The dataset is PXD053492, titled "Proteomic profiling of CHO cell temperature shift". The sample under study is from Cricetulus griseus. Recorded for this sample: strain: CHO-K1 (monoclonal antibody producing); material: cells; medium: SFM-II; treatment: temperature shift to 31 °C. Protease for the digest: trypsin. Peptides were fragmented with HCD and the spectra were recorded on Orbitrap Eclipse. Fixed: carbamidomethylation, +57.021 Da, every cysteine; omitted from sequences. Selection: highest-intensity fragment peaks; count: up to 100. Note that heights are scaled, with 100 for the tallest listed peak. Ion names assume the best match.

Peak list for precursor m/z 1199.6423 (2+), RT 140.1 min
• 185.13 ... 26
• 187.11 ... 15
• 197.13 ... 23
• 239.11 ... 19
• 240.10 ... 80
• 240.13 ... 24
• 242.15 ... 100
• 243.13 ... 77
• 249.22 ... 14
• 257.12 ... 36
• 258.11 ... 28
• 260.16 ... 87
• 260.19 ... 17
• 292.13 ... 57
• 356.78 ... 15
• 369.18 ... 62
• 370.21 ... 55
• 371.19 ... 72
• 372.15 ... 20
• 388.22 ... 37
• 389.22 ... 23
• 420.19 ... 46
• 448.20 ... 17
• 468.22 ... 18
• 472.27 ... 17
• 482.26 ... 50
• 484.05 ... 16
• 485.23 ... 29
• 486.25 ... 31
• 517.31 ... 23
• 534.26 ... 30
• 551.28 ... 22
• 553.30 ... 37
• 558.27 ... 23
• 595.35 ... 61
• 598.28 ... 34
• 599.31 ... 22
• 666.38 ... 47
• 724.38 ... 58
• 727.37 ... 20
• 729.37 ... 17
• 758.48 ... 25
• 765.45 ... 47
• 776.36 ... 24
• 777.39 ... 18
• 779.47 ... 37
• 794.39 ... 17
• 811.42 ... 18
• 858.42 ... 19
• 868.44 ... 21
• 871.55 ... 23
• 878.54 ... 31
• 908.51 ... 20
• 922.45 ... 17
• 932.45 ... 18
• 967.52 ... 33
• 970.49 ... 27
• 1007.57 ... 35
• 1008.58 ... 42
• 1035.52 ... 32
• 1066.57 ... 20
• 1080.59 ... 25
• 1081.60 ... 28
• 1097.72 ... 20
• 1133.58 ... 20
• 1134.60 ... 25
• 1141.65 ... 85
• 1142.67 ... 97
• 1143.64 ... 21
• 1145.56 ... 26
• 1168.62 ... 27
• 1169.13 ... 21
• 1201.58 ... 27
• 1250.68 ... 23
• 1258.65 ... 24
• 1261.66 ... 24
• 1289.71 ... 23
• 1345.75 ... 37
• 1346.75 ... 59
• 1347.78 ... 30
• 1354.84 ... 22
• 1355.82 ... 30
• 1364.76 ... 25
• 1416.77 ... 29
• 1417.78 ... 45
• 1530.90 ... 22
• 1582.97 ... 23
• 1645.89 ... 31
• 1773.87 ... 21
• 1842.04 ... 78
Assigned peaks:
- y2 +QL, 260.16
- y3 +Q, 388.22
- y4 +Y, 551.28
- y8, 1035.52
- b2 +AL, 185.13
- b8, 765.45
- b9 +L, 878.54
- b10 +E, 1007.57
- b13 +SGV, 1250.68
- y2-H2O, 242.15
- y2-NH3, 243.13
- y3-NH3, 371.19
- y4-NH3, 534.26
- b14-H2O, 1345.75
- b10 isotope, 1008.58
- b14-H2O isotope, 1346.75
Peptide candidates:
#1 ALVPAAELLESGVINQELYQQL, probability 90%
Modified residues: none
Calculated monoisotopic mass: 2397.2791 Da
Error: -3.8 ppm
Intensity explained: 25%
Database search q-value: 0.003
Cleavage: one end was not made by the enzyme
Order taken from the database: A1-L2, V3-L8, S11-V13, N15-L18, Q21-L22